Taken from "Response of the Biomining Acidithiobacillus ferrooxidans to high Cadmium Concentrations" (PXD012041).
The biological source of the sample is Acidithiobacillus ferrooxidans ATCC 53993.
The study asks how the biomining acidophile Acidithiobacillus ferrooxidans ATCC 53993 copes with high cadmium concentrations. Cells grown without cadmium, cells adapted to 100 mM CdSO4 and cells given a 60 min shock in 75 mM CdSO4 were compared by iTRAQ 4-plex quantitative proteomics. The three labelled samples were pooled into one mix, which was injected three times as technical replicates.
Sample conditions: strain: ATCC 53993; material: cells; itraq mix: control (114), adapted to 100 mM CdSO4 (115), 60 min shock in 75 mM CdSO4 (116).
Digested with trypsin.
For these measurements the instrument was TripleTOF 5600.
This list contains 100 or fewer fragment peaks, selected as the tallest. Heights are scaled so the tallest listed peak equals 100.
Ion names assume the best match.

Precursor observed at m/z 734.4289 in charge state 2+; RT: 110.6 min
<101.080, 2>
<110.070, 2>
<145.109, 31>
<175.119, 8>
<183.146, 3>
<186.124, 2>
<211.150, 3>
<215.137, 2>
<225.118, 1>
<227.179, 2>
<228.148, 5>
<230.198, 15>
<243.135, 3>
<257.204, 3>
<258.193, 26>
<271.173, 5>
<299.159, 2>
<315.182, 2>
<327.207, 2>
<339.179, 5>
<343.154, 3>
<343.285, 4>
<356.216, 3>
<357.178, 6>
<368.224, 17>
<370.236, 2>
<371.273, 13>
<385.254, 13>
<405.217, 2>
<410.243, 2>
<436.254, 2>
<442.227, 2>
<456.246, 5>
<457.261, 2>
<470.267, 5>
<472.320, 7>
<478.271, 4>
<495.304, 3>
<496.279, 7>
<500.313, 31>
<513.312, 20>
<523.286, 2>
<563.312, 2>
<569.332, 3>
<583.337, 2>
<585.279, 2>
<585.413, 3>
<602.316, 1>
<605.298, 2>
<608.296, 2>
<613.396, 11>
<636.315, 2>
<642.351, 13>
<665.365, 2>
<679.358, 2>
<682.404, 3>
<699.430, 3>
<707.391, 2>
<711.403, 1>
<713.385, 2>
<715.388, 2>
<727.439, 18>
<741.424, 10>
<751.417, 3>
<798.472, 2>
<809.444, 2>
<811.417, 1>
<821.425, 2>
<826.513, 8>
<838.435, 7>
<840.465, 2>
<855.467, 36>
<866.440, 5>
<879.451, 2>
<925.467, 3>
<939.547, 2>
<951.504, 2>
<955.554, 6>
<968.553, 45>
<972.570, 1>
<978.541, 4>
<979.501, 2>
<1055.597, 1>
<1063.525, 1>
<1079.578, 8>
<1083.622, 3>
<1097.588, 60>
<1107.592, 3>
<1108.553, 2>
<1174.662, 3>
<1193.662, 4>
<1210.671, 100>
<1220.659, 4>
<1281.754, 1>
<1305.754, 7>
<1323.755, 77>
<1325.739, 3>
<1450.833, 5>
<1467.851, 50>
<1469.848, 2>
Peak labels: 175.119 (y1) | 385.254 (y3) | 513.312 (y4) | 642.351 (y5) | 741.424 (y6) | 855.467 (y7) | 968.553 (y8) | 1097.588 (y9) | 1210.671 (y10) | 258.193 (b1) | 371.273 (b2) | 500.313 (b3) | 613.396 (b4) | 727.439 (b5) | 826.513 (b6) | 955.554 (b7) | 1083.622 (b8) | 271.173 (y2-NH3) | 368.224 (y3-NH3) | 495.304 (y4-H2O) | 496.279 (y4-NH3) | 838.435 (y7-NH3) | 1079.578 (y9-H2O) | 1193.662 (y10-NH3) | 230.198 (a1) | 343.285 (a2) | 472.320 (a3) | 1467.851 (prec) | 356.216 (IEL internal) | 357.178 (ELN internal) | 456.246 (ELNV internal) | 145.109 (cleaved tag)
Ranking:
  [+144.1021]-IIELNVEQPLR (almost certain, 99%)
Mods: an iTRAQ 4-plex tag on the N-terminus | Chemical formula: C63[13C]3H114N17[15N]O19 | Taxon: Acidithiobacillus ferrooxidans